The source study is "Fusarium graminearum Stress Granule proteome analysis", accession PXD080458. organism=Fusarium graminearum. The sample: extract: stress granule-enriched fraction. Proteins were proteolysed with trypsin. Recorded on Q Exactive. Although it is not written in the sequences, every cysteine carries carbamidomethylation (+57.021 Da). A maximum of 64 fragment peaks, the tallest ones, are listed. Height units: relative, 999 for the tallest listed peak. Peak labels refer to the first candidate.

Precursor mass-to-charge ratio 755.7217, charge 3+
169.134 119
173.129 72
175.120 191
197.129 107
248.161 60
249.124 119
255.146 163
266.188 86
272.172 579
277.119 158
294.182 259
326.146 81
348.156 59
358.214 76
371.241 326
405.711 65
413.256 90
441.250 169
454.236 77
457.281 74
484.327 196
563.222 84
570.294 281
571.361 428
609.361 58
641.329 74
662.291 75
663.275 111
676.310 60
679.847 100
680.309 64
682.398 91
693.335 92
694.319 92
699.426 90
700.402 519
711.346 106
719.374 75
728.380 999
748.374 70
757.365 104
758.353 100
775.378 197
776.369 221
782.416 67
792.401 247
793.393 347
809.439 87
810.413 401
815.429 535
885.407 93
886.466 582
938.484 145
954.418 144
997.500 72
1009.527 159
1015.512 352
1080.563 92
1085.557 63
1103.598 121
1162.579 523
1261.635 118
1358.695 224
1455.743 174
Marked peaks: 169.134 [internal VP-CO] | 175.120 [y1] | 197.129 [internal VP] | 249.124 [internal FE-CO] | 255.146 [y2-NH3] | 272.172 [y2] | 277.119 [internal FE] | 294.182 [internal VPP] | 326.146 [internal NGPG] | 348.156 [internal FEA] | 371.241 [y3] | 441.250 [internal PPVF] | 484.327 [y4] | 570.294 [internal PPVFE] | 571.361 [y5] | 641.329 [internal PPVFEA] | 679.847 [y12++] | 693.335 [b8-H2O] | 694.319 [b8-NH3] | 700.402 [y6] | 711.346 [b8] | 719.374 [y13-H2O++] | 728.380 [y13++] | 782.416 [a9] | 792.401 [b9-H2O] | 793.393 [b9-NH3] | 810.413 [b9] | 815.429 [y7] | 886.466 [y8] | 997.500 [y9-H2O] | 1015.512 [y9] | 1103.598 [b12] | 1162.579 [y10] | 1358.695 [y12] | 1455.743 [y13]
Call: INGPGGNTVPPVFEADESIVPR
Confidence in the match: very strong, 99%
Chemical formula: C100H157N27O33
Calculated monoisotopic mass: 2264.1437 Da
Error: -0.2 ppm
Intensity explained: 76%
Bond coverage: 13 of 21
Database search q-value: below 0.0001
Protein: Exoribonuclease phosphorolytic domain-containing protein (FUG_LOCUS72758, A0A2H3GBY6)
Protein positions: 7-28
Protein's organism: Gibberella zeae
Apparently also in the isolation window: NKPLFVIGGGDSAAEEATFLTK (3+, m/z 755.73): 248.161 [y2] | 609.361 [y5] | 699.426 [b6] | 809.439 [y7] | 938.484 [y8] | 1009.527 [y9] | 1080.563 [y10]